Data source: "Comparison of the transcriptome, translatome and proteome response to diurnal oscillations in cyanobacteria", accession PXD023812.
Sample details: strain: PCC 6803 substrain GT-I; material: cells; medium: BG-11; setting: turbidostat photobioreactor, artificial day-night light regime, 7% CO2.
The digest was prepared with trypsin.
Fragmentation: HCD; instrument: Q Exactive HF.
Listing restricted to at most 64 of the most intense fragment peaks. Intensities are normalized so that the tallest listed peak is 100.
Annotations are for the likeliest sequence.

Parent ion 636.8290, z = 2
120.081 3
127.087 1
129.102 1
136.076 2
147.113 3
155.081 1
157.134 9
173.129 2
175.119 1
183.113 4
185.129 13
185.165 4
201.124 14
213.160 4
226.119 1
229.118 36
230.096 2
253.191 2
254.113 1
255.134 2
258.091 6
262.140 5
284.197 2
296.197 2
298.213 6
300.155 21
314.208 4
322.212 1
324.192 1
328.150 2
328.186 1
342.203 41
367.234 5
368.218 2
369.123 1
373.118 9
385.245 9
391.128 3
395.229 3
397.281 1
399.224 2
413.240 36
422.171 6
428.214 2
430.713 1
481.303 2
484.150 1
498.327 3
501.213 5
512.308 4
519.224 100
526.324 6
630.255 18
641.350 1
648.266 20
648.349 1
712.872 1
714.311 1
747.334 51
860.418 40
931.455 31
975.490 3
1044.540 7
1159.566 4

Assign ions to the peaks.
147.113 (y1), 262.140 (y2), 422.171 (y3), 519.224 (y4), 648.266 (y5), 747.334 (y6), 860.418 (y7), 430.713 (y7²⁺), 931.455 (y8), 1044.540 (y9), 1159.566 (y10), 229.118 (b2), 342.203 (b3), 413.240 (b4), 526.324 (b5), 129.102 (y1-H2O), 501.213 (y4-H2O), 630.255 (y5-H2O), 324.192 (b3-H2O), 395.229 (b4-H2O), 201.124 (a2), 314.208 (a3), 385.245 (a4), 498.327 (a5), 157.134 (internal LA-CO), 185.129 (internal LA), 185.165 (internal IV-CO), 213.160 (internal IV), 230.096 (internal PC[+57.0215]-CO), 258.091 (internal PC[+57.0215]), 284.197 (internal AIV), 298.213 (internal LAI), 300.155 (internal DLA), 373.118 (internal PC[+57.0215]D), 397.281 (internal LAIV)

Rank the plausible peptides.
LDLAIVEPC[+57.0215]DK [99%]

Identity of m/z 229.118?
The annotation at m/z 229.118 is b2, which stands for the first 2 residues (LD), charge 1+.